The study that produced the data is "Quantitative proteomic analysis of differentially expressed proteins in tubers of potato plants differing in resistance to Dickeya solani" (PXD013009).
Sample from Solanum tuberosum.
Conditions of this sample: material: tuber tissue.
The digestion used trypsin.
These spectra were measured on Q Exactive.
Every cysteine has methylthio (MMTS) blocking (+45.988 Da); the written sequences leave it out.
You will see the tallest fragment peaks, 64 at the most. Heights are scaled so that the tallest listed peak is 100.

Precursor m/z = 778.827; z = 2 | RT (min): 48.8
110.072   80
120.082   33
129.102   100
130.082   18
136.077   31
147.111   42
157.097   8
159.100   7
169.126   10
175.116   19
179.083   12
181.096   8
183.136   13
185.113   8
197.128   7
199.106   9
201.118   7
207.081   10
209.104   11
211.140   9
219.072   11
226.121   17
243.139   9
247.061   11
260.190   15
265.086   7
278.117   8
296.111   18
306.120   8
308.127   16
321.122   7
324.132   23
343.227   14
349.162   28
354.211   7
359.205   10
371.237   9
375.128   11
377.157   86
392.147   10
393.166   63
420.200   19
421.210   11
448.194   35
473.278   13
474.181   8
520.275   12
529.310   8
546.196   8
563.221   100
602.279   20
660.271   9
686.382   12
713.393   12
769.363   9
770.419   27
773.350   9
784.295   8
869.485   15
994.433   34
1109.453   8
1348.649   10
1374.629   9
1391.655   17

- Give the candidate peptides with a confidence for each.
  [-17.0265]-QQHADPICNKPCK
Estimated probability: 99%
Other possibilities: nothing close

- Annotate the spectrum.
  immonium H: 110.072
y1-H2O: 129.102
y1: 147.111
internal-HA: 209.104
y2: 296.111
internal-HAD: 324.132
a3: 349.162
b3: 377.157
y3: 393.166
a4: 420.200
b4: 448.194
internal-PICN: 474.181
b5-NH3: 546.196
b5: 563.221
internal-PICNK: 602.279
b6: 660.271
b7: 773.350
y6: 784.295
y8: 994.433
y9: 1109.453